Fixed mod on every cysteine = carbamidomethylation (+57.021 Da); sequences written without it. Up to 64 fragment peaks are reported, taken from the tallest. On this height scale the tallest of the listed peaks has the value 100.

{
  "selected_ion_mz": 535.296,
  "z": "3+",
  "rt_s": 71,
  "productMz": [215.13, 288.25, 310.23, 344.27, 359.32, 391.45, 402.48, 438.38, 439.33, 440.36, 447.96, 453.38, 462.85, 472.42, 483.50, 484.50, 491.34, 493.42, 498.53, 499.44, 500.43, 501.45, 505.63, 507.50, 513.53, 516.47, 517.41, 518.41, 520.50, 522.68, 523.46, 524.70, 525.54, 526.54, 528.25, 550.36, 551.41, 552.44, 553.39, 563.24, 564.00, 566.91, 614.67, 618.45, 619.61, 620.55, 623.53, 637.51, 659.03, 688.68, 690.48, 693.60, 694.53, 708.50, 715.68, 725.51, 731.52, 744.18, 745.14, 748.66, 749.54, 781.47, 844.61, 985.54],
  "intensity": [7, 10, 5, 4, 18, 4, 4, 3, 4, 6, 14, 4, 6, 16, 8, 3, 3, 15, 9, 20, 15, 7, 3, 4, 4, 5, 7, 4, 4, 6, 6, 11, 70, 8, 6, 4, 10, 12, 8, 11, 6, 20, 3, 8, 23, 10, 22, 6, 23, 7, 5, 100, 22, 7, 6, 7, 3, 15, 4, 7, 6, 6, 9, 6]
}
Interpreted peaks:
- y5, 619.61
- b12²⁺, 659.03
- b11²⁺, 623.53
- b10²⁺, 566.91
- b5, 499.44
- y3, 359.32
- y4, 472.42
- b9²⁺, 493.42
- y5 13C, 620.55
- y2, 288.25
- b7-NH3, 708.50
- b7, 725.51
- y6, 748.66
- b9, 985.54
- b13²⁺, 715.68
- y7²⁺, 440.36
- y5²⁺, 310.23
- y6-NH3, 731.52
Peptide: KGIVTPEMEFIAIR
Probability: 99%
Lower-ranked matches: none found
Mods: none | Formula: C73H122N18O20S | Calculated mass: 1602.8803 Da | Share of listed intensity explained: 32% | Bond coverage: 8 of 13 | Neutral mass: 1602.866 Da | Residues the ladder does not order: K1-T5, P6-E7

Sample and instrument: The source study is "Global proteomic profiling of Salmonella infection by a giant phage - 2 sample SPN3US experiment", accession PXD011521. Protease for the digest: trypsin. The measurements were made on LTQ Orbitrap Velos. MS2 resolution: low (0.5 m/z tolerance).